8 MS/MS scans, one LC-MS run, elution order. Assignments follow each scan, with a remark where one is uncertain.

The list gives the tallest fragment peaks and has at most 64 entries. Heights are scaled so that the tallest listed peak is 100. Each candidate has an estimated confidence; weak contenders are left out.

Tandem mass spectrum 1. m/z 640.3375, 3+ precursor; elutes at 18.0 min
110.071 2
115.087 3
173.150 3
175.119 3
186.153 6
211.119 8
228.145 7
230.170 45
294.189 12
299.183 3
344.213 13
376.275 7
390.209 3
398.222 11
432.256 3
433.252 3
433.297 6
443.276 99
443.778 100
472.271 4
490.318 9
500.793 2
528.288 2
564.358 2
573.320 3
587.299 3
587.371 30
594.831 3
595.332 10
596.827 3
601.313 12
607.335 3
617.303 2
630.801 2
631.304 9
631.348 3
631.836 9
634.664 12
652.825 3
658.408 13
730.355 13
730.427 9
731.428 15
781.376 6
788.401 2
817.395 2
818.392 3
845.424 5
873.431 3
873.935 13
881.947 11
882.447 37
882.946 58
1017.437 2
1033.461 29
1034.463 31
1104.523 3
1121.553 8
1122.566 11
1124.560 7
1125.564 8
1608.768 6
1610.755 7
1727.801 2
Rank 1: (tmt)-NQEESTDARAPGGK(tmt) with an M+1 precursor
Assignment confidence: 99%
Formula: C73[13C]8H134N22[15N]2O29
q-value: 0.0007
Peak labels: intact tag at 230.170; y(4)²⁺ at 294.189; ARA internal at 299.183; b(1) at 344.213; y(1) at 376.275; y(2) at 433.297; y(7)²⁺ at 443.276; y(7)²⁺+i at 443.778; b(2) at 472.271; y(3) at 490.318; y(8)²⁺ at 500.793; a(3) at 573.320; y(4) at 587.371; y(10)²⁺ at 594.831; y(10)²⁺+i at 595.332; b(3) at 601.313; b(9)²⁺ at 630.801; b(9)²⁺+i at 631.304; y(5) at 658.408; b(4) at 730.355; b(5) at 817.395; b(5)+i at 818.392; b(7) at 1033.461; b(7)+i at 1034.463

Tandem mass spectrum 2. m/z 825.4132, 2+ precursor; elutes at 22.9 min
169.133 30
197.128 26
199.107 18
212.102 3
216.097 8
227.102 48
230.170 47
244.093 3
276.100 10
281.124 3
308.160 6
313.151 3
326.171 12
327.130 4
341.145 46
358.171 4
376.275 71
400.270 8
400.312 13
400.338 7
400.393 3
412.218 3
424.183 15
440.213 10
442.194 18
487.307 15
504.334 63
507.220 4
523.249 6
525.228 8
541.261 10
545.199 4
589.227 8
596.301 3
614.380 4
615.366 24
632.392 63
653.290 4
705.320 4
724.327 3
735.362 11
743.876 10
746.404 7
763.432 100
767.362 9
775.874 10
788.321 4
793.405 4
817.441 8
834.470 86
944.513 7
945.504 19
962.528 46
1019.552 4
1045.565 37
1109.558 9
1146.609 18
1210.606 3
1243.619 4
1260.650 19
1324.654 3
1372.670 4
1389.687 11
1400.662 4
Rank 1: VPENTM(ox)QAMQQK(tmt)
Assignment confidence: 99%
Formula: C65[13C]4H117N18[15N]O23S2
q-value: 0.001
Peak labels: a(2) at 169.133; b(2) at 197.128; PE-CO internal at 199.107; NT internal at 216.097; PE internal at 227.102; intact tag at 230.170; EN internal at 244.093; M(ox)Q internal at 276.100; b(3)-H2O at 308.160; b(3) at 326.171; PEN internal at 341.145; y(1) at 376.275; a(4) at 412.218; b(4) at 440.213; PENT internal at 442.194; y(2)-NH3 at 487.307; y(2) at 504.334; b(5)-H2O at 523.249; b(5) at 541.261; PENTM(ox) internal at 589.227; y(3)-H2O at 614.380; y(3)-NH3 at 615.366; y(3) at 632.392; y(11)-CH4SO²⁺ at 743.876; y(4)-NH3 at 746.404; y(4) at 763.432; y(11)-NH3²⁺ at 767.362; y(11)²⁺ at 775.874; y(5)-NH3 at 817.441; y(5) at 834.470; y(6)-NH3 at 945.504; y(6) at 962.528; y(7)-CH4SO at 1045.565; y(7) at 1109.558; y(8)-CH4SO at 1146.609; y(8) at 1210.606; y(9)-CH4SO at 1260.650; y(9) at 1324.654

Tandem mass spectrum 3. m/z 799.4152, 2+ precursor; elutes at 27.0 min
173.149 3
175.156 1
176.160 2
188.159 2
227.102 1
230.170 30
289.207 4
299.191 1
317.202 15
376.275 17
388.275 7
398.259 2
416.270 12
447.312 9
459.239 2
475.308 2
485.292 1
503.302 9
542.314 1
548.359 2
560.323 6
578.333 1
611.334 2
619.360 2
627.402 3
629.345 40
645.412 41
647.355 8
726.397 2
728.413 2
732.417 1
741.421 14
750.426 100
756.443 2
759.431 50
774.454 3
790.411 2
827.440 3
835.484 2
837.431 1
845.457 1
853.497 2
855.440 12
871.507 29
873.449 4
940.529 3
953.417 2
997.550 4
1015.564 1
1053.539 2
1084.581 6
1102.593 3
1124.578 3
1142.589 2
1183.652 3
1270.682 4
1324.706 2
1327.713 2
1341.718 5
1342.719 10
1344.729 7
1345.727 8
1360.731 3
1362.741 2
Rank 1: (tmt)-SVSGS(ph)PEPTAK(tmt)
Assignment confidence: 99%
Formula: C60[13C]8H115N14[15N]2O25P
Peak labels: PE internal at 227.102; intact tag at 230.170; a(1) at 289.207; b(1) at 317.202; y(1) at 376.275; a(2) at 388.275; b(2)-H2O at 398.259; b(2) at 416.270; y(2) at 447.312; a(3) at 475.308; b(3)-H2O at 485.292; b(3) at 503.302; b(4)-H2O at 542.314; y(3) at 548.359; b(4) at 560.323; y(4)-H2O at 627.402; b(5)-H3PO4 at 629.345; y(4) at 645.412; b(6)-H3PO4 at 726.397; p-H3PO4²⁺ at 750.426; y(5)-H2O at 756.443; y(5) at 774.454; p-H2O²⁺ at 790.411; y(6)-H2O at 853.497; b(7)-H3PO4 at 855.440; y(6) at 871.507; y(7)-H3PO4 at 940.529; b(7) at 953.417; y(8)-H3PO4 at 997.550; b(9)-H3PO4 at 1053.539; y(9)-H3PO4 at 1084.581; b(10)-H3PO4 at 1124.578; y(10)-H3PO4 at 1183.652

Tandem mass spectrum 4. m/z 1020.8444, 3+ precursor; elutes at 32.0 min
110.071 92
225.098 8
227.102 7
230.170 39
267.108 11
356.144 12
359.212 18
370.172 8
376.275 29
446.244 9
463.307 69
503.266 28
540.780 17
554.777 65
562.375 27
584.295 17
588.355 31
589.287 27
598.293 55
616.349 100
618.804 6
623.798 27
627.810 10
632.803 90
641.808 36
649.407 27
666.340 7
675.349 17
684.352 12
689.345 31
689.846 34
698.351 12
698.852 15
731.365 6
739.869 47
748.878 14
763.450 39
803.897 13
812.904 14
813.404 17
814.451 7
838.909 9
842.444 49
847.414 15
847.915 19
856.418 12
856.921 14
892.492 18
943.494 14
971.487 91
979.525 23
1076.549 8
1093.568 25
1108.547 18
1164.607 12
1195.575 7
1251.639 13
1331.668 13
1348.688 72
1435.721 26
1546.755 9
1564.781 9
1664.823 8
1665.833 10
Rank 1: (tmt)-ESGLPEEHSSLTQSPSANSENSVSK(tmt) with an M+1 precursor
Assignment confidence: 99%
Formula: C121[13C]8H209N33[15N]2O50
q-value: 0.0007
Peak labels: imm(H) at 110.071; HS internal at 225.098; PE internal at 227.102; intact tag at 230.170; EH internal at 267.108; PEE internal at 356.144; b(1) at 359.212; PSAN internal at 370.172; y(1) at 376.275; b(2) at 446.244; y(2) at 463.307; b(3) at 503.266; b(8)²⁺ at 554.777; y(3) at 562.375; a(4) at 588.355; b(9)-H2O²⁺ at 589.287; b(9)²⁺ at 598.293; b(4) at 616.349; b(10)-H2O²⁺ at 632.803; b(10)²⁺ at 641.808; y(4) at 649.407; y(11)-NH3²⁺ at 666.340; b(11)-H2O²⁺ at 689.345; b(11)-H2O²⁺+i at 689.846; b(11)²⁺ at 698.351; b(11)²⁺+i at 698.852; b(12)-H2O²⁺ at 739.869; b(12)²⁺ at 748.878; y(5) at 763.450; b(13)-H2O²⁺ at 803.897; b(13)²⁺ at 812.904; b(13)²⁺+i at 813.404; a(6) at 814.451; b(6) at 842.444; b(14)-H2O²⁺ at 847.414; b(14)-H2O²⁺+i at 847.915; b(14)²⁺ at 856.418; b(14)²⁺+i at 856.921; y(6) at 892.492; a(7) at 943.494; b(7) at 971.487; y(7) at 979.525; y(8)-NH3 at 1076.549; y(8) at 1093.568; b(8) at 1108.547; y(9) at 1164.607; b(9) at 1195.575; y(10) at 1251.639; y(11)-NH3 at 1331.668; y(11) at 1348.688; y(12) at 1435.721; y(13)-NH3 at 1546.755; y(14) at 1664.823; y(14)+i at 1665.833

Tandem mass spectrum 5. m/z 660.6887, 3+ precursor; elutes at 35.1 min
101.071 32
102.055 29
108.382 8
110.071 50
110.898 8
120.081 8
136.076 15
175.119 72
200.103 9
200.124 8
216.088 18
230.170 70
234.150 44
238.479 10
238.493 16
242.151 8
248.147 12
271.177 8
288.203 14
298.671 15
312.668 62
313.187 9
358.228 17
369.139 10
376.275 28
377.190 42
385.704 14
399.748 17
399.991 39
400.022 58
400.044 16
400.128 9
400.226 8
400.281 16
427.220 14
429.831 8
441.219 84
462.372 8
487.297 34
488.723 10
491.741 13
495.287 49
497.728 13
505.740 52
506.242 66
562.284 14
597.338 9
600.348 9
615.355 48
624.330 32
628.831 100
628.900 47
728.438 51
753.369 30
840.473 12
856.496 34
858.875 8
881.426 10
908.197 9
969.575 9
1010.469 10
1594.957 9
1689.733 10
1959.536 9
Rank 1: (tmt)-QHEEQELQLQAQLR with an M+1 precursor
Assignment confidence: 99%
Formula: C81[13C]4H140N25[15N]O28
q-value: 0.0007
Peak labels: imm(Q) at 101.071; imm(E) at 102.055; imm(H) at 110.071; y(1) at 175.119; QA internal at 200.103; y(3)-NH3²⁺ at 200.124; intact tag at 230.170; LQ internal at 242.151; b(2)²⁺ at 248.147; y(2)-NH3 at 271.177; y(2) at 288.203; b(3)²⁺ at 312.668; LQA internal at 313.187; b(1) at 358.228; b(4)²⁺ at 377.190; b(5)²⁺ at 441.219; y(4) at 487.297; b(2) at 495.287; b(6)²⁺ at 505.740; b(6)²⁺+i at 506.242; b(7)²⁺ at 562.284; y(5) at 615.355; b(3) at 624.330; y(6) at 728.438; b(4) at 753.369; y(7) at 856.496; b(5) at 881.426; y(8) at 969.575; b(6) at 1010.469

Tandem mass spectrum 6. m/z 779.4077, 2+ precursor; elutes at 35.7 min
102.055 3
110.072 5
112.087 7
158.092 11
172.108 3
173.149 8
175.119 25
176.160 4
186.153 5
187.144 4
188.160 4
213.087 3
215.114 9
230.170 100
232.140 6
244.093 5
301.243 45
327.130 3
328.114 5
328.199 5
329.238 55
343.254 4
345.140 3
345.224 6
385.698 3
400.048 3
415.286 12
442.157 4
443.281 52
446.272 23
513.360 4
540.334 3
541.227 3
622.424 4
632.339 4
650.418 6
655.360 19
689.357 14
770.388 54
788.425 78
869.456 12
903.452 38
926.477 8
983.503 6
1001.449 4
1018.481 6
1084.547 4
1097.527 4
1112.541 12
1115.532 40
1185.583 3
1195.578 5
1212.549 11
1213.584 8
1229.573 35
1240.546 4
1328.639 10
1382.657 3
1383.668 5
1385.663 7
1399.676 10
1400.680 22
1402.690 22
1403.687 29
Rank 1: (tmt)-VNPDDVGGETLGR
Assignment confidence: 75%
Peak labels: imm(E) at 102.055; imm(R-NH3) at 112.087; y(1)-NH3 at 158.092; y(1) at 175.119; PD internal at 213.087; y(2)-NH3 at 215.114; intact tag at 230.170; y(2) at 232.140; GGE internal at 244.093; a(1) at 301.243; NPD internal at 327.130; PDD internal at 328.114; y(3)-NH3 at 328.199; b(1) at 329.238; GGET internal at 345.140; y(3) at 345.224; a(2) at 415.286; NPDD internal at 442.157; b(2) at 443.281; y(4) at 446.272; b(3) at 540.334; PDDVGG internal at 541.227; y(6) at 632.339; b(4) at 655.360; y(7) at 689.357; b(5) at 770.388; y(8) at 788.425; b(6) at 869.456; y(9) at 903.452; b(7) at 926.477; b(8) at 983.503; y(10)-NH3 at 1001.449; y(10) at 1018.481; a(9) at 1084.547; y(11)-H2O at 1097.527; b(9) at 1112.541; y(11) at 1115.532; b(10)-H2O at 1195.578; y(12)-NH3 at 1212.549; b(10) at 1213.584; y(12) at 1229.573

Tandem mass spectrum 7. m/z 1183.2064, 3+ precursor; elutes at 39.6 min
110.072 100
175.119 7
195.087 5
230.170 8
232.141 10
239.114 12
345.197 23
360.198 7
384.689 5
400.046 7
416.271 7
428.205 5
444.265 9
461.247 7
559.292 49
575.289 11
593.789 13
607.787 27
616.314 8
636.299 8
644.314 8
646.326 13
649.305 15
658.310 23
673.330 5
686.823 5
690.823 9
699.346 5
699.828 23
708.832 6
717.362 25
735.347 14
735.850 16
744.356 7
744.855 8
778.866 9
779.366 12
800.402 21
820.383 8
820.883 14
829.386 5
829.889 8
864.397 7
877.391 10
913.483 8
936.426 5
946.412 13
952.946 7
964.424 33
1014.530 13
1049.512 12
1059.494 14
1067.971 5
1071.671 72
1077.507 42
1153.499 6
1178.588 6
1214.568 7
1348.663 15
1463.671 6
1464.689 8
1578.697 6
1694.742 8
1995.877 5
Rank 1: (tmt)-DVDGTC(cam)SLHTTASTLDDDGNYTIM(ox)AANTQGR with an M+2 precursor
Assignment confidence: 95%
Formula: C140[13C]4H230N41[15N]O58S2
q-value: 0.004
Peak labels: imm(H) at 110.072; y(1) at 175.119; intact tag at 230.170; y(2) at 232.141; HT internal at 239.114; b(1) at 345.197; y(3) at 360.198; a(2) at 416.271; b(2) at 444.265; y(4) at 461.247; b(3) at 559.292; y(5) at 575.289; b(9)²⁺ at 607.787; b(4) at 616.314; y(6) at 646.326; b(10)-H2O²⁺ at 649.305; b(10)²⁺ at 658.310; b(5)-H2O at 699.346; b(11)-H2O²⁺ at 699.828; b(11)²⁺ at 708.832; b(5) at 717.362; b(12)-H2O²⁺ at 735.347; b(12)-H2O²⁺+i at 735.850; b(12)²⁺ at 744.356; b(12)²⁺+i at 744.855; b(13)-H2O²⁺ at 778.866; b(13)-H2O²⁺+i at 779.366; y(8)-CH4SO at 800.402; b(14)-H2O²⁺ at 829.386; b(14)-H2O²⁺+i at 829.889; y(8) at 864.397; b(6) at 877.391; y(9)-CH4SO at 913.483; a(7) at 936.426; b(7)-H2O at 946.412; b(7) at 964.424; y(10)-CH4SO at 1014.530; a(8) at 1049.512; b(8)-H2O at 1059.494; b(8) at 1077.507; b(9) at 1214.568; y(13)-CH4SO at 1348.663

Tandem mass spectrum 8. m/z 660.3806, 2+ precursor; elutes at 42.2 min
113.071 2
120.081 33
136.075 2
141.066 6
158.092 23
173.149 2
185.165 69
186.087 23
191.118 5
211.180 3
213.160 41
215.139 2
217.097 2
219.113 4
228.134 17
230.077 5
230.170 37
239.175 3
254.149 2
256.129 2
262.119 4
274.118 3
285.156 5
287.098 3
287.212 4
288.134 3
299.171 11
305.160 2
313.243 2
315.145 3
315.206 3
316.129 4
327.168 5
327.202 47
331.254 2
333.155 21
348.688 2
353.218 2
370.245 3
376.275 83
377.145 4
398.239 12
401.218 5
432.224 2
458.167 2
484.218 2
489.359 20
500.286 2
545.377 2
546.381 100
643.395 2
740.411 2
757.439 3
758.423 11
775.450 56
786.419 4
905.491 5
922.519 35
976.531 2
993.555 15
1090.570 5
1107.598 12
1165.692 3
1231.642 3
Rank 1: VINAFNDGLK(tmt)
Assignment confidence: 99%
Formula: C57[13C]4H99N14[15N]O17
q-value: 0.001
Peak labels: imm(F) at 120.081; NA-CO internal at 158.092; a(2) at 185.165; NA internal at 186.087; AF-CO internal at 191.118; b(2) at 213.160; AF internal at 219.113; IN internal at 228.134; ND internal at 230.077; intact tag at 230.170; FN internal at 262.119; NDG internal at 287.098; INA internal at 299.171; b(3) at 327.202; NAF internal at 333.155; a(4) at 370.245; y(1) at 376.275; FND internal at 377.145; b(4) at 398.239; y(2) at 489.359; y(3) at 546.381; y(4)-H2O at 643.395; y(5)-H2O at 757.439; y(5)-NH3 at 758.423; y(5) at 775.450; y(6)-NH3 at 905.491; y(6) at 922.519; y(7)-NH3 at 976.531; y(7) at 993.555; y(8)-NH3 at 1090.570; y(8) at 1107.598

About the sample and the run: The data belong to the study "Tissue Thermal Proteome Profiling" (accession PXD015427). Organism of origin: Rattus norvegicus. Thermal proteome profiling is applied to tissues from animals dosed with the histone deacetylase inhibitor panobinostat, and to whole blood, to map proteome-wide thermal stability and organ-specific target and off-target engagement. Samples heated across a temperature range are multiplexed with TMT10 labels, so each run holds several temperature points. The digestion used trypsin. Precursors were fragmented using HCD; instrument: Q Exactive.